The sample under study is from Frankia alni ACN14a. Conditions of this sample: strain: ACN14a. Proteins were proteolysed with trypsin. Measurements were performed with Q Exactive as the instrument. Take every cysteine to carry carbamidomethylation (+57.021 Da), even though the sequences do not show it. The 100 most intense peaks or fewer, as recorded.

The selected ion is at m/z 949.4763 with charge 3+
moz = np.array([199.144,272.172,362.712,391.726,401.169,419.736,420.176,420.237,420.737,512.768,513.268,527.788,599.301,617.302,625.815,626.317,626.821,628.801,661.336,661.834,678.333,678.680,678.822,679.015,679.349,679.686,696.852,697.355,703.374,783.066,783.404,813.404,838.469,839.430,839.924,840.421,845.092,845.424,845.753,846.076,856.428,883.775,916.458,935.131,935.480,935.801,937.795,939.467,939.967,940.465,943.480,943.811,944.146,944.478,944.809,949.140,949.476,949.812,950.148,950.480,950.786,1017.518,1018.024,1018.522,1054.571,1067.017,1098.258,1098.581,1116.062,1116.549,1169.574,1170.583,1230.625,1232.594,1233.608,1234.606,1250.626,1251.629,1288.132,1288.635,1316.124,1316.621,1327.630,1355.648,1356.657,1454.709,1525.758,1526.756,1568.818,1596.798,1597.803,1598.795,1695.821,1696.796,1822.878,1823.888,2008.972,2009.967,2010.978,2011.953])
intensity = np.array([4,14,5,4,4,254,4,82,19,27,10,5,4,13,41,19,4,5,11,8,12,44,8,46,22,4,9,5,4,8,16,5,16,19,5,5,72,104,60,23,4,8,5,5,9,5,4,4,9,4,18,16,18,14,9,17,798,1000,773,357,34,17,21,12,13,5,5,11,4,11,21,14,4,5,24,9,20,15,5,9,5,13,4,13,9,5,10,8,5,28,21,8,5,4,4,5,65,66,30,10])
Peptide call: VVDGEVVDRAEWVAAPEADGGPAGARPR
Posterior probability: 99%
Modified residues: none; Chemical formula: C122H192N38O41; Calculated monoisotopic mass: 2845.4107 Da; Error: -1.3 ppm; Bond coverage: 15 of 27; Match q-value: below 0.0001; Order not shown by the fragments: G4-V6, V7-D8, A10-E11, P16-E17, A18-D19, P22-R26, P27-R28
Fragment annotation:
- b2, 199.14
- y2, 272.17
- y7++, 362.71
- int. VDGE, 401.17
- y9++, 419.74
- y9++ M+1, 420.24
- y9++ M+2, 420.74
- y11++, 512.77
- y11++ M+1, 513.27
- b6, 599.30
- y13-NH3++, 617.30
- y13++, 625.82
- y13++ M+1, 626.32
- y13++ M+2, 626.82
- y14++, 661.34
- y14++ M+1, 661.83
- b12++, 678.33
- y15++, 696.85
- y15++ M+1, 697.36
- b8, 813.40
- y9, 838.47
- y17++, 839.43
- y17++ M+1, 839.92
- y17++ M+2, 840.42
- y25+++, 845.09
- y25+++ M+1, 845.42
- y25+++ M+2, 845.75
- y27+++, 916.46
- y10-H2O, 935.48
- y19++, 939.47
- y19++ M+1, 939.97
- y19++ M+2, 940.47
- parent-H2O+++, 943.48
- parent-H2O+++ M+1, 943.81
- parent-H2O+++ M+2, 944.15
- parent-H2O+++ M+3, 944.48
- parent+++, 949.48
- parent+++ M+1, 949.81
- parent+++ M+2, 950.15
- parent+++ M+3, 950.48
- y20++, 1017.52
- y20++ M+1, 1018.02
- y20++ M+2, 1018.52
- y22-NH3++, 1116.06
- b11, 1169.57
- b11 M+1, 1170.58
- y13-H2O, 1232.59
- y13-NH3, 1233.61
- y13-NH3 M+1, 1234.61
- y13, 1250.63
- y13 M+1, 1251.63
- b26++, 1288.13
- b26++ M+1, 1288.64
- y26-NH3++, 1316.12
- y26-NH3++ M+1, 1316.62
- b27-H2O++, 1327.63
- b12, 1355.65
- b12 M+1, 1356.66
- b13, 1454.71
- b14, 1525.76
- b14 M+1, 1526.76
- b15, 1596.80
- b15 M+1, 1597.80
- b15 M+2, 1598.80
- b17, 1822.88
- b17 M+1, 1823.89
- b19, 2008.97
- b19 M+1, 2009.97
- b19 M+2, 2010.98